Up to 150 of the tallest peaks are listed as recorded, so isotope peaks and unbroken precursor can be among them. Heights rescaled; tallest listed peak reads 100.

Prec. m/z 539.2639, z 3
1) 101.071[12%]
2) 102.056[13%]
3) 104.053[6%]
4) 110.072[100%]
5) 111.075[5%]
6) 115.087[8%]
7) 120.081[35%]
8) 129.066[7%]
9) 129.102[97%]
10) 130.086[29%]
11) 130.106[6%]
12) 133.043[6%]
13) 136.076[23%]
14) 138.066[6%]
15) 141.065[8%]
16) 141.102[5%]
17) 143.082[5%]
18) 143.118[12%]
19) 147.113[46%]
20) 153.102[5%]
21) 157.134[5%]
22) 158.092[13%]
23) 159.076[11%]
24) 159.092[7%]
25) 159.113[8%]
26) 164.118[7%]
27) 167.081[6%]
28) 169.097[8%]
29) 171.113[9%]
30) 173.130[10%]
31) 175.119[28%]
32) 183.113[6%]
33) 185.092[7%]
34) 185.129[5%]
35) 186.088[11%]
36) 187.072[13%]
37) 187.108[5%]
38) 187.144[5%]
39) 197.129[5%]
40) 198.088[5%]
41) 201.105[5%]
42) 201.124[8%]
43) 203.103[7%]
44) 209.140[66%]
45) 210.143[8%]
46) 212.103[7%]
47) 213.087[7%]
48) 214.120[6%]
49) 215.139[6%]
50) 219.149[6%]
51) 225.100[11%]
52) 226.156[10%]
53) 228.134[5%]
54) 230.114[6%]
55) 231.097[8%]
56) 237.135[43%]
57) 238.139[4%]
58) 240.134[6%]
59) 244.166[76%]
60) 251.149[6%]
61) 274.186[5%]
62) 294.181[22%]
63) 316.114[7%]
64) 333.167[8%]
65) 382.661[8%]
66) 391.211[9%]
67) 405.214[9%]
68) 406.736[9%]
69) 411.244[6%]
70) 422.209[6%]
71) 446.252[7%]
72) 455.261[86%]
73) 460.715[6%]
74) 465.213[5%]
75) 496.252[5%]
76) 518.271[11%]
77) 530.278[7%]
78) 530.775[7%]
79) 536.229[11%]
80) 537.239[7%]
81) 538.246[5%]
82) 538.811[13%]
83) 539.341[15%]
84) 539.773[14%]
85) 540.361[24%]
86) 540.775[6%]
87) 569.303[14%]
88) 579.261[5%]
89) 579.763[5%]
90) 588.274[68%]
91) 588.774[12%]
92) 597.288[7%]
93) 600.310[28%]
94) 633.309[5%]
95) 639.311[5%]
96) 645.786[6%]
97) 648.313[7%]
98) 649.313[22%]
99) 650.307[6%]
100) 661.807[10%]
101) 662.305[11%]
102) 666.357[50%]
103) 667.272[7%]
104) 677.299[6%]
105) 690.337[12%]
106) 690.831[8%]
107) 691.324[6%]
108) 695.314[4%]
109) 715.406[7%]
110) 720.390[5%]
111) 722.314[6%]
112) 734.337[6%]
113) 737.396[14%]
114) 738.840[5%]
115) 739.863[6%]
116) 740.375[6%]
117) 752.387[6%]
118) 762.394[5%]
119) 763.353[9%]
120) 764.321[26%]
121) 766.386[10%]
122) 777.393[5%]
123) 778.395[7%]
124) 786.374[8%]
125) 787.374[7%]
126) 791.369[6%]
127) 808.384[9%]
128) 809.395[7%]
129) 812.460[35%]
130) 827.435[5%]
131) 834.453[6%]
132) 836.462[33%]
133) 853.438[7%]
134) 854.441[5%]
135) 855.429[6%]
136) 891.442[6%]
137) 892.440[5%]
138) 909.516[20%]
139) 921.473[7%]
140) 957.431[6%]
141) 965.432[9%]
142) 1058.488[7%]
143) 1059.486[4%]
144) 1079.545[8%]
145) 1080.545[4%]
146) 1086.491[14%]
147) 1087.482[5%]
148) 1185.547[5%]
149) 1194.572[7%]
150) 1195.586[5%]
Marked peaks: none made
Leading candidate: not identified

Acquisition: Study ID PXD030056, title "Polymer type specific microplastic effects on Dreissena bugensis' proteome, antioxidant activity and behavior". The sample derives from Dreissena rostriformis bugensis. Sample details: material: digestive gland. The protein sample was treated with trypsin for digestion. Instrument: Q Exactive HF-X.